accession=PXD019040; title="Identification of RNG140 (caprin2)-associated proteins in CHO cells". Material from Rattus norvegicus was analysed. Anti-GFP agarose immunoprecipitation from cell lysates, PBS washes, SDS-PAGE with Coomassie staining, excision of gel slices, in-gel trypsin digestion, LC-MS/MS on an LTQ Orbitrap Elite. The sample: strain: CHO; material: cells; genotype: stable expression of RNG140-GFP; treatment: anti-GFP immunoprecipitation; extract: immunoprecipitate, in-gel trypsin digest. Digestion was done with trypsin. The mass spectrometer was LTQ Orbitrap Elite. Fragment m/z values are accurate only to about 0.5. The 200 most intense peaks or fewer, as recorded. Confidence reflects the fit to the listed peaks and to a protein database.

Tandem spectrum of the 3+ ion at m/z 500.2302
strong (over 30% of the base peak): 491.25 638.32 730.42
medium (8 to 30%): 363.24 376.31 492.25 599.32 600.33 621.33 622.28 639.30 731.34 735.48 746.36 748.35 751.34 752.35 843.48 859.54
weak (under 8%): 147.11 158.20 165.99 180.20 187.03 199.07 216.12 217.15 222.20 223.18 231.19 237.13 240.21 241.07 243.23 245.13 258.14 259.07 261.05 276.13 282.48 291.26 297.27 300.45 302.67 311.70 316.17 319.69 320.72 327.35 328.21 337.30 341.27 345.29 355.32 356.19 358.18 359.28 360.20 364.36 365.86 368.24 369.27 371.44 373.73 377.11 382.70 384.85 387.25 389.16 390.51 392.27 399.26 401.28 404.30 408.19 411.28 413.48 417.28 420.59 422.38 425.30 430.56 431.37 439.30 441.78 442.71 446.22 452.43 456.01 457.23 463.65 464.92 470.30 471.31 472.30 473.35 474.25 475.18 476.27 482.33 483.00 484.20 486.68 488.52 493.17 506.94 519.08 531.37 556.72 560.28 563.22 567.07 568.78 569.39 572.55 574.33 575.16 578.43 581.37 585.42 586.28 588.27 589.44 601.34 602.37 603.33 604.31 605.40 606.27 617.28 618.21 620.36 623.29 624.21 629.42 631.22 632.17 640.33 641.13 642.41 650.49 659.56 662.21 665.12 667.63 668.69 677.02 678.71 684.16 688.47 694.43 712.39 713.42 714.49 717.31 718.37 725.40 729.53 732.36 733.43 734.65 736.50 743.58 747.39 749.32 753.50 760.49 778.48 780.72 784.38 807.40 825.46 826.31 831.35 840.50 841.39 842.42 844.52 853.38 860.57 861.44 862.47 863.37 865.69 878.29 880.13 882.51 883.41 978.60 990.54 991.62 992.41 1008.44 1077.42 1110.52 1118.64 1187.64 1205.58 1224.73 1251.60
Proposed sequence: EKTEEMLM[Oxidation]QSEK 0.99
Modified residues: oxidation on M8
Theoretical neutral mass: 1497.6691 Da
Bond coverage: 6 of 11
From protein: Caprin family member 2 (Caprin2, A0ABK0M449)
Protein positions: 334-345
Organism: Rattus norvegicus
Precursor neutral mass: 1497.669 Da
Order taken from the database: E1-E5, E11-K12
Peak annotations:
240.21  b2-H2O
276.13  y2
319.69  y5²⁺
363.24  y3
364.36  y3+i
376.31  y6²⁺
431.37  b7²⁺
441.78  y7²⁺
470.30  b4-H2O
471.31  b4-H2O+i
473.35  y4-H2O
474.25  y4-NH3
475.18  y4-NH3+i
491.25  y4
492.25  y4+i
599.32  b5-H2O
617.28  b5
618.21  b5+i
620.36  y5-H2O
621.33  y10²⁺ or y5-NH3
638.32  y5
639.30  y5+i
730.42  b6-H2O
731.34  b6-H2O+i
748.35  b6
749.32  b6+i
751.34  y6
752.35  y6+i
843.48  b7-H2O
844.52  b7-H2O+i
861.44  b7
862.47  b7+i
882.51  y7
883.41  y7+i
990.54  b8-H2O
991.62  b8-H2O+i